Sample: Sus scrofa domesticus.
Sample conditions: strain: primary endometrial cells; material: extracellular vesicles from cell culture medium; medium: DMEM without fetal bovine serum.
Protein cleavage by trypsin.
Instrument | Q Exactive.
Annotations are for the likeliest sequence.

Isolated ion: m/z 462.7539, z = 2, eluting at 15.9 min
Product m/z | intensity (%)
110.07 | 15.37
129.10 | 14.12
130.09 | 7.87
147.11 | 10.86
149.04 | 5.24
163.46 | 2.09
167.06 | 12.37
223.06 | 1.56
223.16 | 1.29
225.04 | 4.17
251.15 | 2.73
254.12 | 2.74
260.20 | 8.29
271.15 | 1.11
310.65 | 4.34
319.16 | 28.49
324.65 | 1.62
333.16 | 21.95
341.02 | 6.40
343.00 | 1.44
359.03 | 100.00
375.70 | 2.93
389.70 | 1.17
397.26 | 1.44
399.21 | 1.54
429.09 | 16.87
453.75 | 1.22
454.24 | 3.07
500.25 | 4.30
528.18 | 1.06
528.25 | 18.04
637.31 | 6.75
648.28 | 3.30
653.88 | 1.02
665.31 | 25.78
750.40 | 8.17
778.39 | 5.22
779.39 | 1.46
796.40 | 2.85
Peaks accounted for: 147.11 = y1 +K; 260.20 = y2 +L; 397.26 = y3 +H; 271.15 = b2 +NR; 399.21 = b3 +Q; 528.25 = b4 +E; 665.31 = b5 +H; 333.16 = b5^2; 778.39 = b6 +L; 389.70 = b6^2; 129.10 = y1-18; 130.09 = y1-17; 254.12 = b2-17; 648.28 = b5-17; 324.65 = b5-17^2; 500.25 = a4; 637.31 = a5; 750.40 = a6; 453.75 = prec-18^2; 454.24 = prec-17^2; 110.07 = imm H
Possible identities:
  NRQEHLK, probability 99%
Calculated mass: 923.4937 Da
Explained intensity: 46%
Bonds covered: 5 of 6